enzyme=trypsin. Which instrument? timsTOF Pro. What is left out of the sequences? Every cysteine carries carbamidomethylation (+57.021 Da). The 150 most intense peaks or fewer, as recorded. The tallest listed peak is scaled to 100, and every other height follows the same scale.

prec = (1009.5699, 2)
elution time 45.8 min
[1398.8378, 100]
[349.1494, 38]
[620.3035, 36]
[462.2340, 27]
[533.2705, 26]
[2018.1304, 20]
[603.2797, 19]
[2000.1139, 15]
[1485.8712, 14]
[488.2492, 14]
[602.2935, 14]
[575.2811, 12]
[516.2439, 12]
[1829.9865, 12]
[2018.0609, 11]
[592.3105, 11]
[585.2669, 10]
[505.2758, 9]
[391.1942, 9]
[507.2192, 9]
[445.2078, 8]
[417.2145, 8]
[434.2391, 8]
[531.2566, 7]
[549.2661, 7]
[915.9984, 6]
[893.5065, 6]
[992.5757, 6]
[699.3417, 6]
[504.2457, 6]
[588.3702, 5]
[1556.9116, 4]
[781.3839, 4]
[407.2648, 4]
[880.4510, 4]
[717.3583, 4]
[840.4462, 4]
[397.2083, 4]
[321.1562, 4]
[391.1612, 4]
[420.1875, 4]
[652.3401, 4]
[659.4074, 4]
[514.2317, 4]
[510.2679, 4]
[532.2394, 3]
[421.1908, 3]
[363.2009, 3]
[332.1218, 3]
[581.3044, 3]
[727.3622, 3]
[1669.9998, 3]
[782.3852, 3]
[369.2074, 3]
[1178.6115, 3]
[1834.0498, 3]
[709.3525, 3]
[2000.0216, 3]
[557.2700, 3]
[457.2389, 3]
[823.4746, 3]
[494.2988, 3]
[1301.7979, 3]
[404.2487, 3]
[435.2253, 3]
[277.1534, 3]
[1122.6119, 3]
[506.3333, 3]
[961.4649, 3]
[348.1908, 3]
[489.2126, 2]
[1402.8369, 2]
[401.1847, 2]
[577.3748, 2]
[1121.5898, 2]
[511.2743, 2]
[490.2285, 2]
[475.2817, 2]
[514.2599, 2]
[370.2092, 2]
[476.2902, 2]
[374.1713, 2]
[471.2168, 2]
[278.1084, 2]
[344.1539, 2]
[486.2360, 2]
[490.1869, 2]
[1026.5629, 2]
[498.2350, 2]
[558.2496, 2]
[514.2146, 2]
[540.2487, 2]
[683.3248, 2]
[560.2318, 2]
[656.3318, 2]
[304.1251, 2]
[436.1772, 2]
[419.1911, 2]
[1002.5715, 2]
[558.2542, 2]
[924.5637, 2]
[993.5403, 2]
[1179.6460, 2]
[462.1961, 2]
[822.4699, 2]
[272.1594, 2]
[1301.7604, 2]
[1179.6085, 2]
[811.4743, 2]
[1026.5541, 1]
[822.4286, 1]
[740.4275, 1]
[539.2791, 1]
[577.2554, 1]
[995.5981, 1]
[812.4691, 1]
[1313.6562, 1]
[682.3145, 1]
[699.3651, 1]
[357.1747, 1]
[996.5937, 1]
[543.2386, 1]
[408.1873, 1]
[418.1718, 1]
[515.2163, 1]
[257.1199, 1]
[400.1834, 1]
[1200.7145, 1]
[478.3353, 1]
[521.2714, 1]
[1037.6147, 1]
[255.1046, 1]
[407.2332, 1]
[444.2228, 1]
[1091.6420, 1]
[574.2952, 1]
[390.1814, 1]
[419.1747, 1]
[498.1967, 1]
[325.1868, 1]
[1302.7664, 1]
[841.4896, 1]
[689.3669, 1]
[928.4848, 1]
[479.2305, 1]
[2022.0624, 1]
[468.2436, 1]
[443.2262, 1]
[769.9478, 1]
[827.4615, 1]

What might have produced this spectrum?
ANYLASPPLVVAYALAGSLK (high)

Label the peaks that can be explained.
mz,ion
404.2487,y4
475.2817,y5
588.3702,y6
659.4074,y7
822.4699,y8
893.5065,y9
992.5757,y10
1091.6420,y11
1301.7979,y13
1398.8378,y14
1485.8712,y15
1556.9116,y16
1669.9998,y17
349.1494,b3
462.2340,b4
533.2705,b5
620.3035,b6
717.3583,b7
1026.5629,b10
769.9478,y16-H2O++
332.1218,b3-NH3
444.2228,b4-H2O
445.2078,b4-NH3
516.2439,b5-NH3
602.2935,b6-H2O
603.2797,b6-NH3
699.3417,b7-H2O
1179.6460,b12-NH3
321.1562,a3
434.2391,a4
505.2758,a5
592.3105,a6
2018.1304,prec
272.1594,internal LAS
277.1534,internal YL
348.1908,internal YLA
391.1942,internal NYL
407.2648,internal PPLV
435.2253,internal YLAS
506.3333,internal PPLVV

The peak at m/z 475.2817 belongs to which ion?
The identity of the m/z 475.2817 peak is y5: the last 5 residues (AGSLK), charge 1+.

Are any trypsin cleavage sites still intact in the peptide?
The peptide contains none.

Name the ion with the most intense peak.
The peak at m/z 1398.8378 comes from y14, that is, the last 14 residues (PPLVVAYALAGSLK), charge 1+.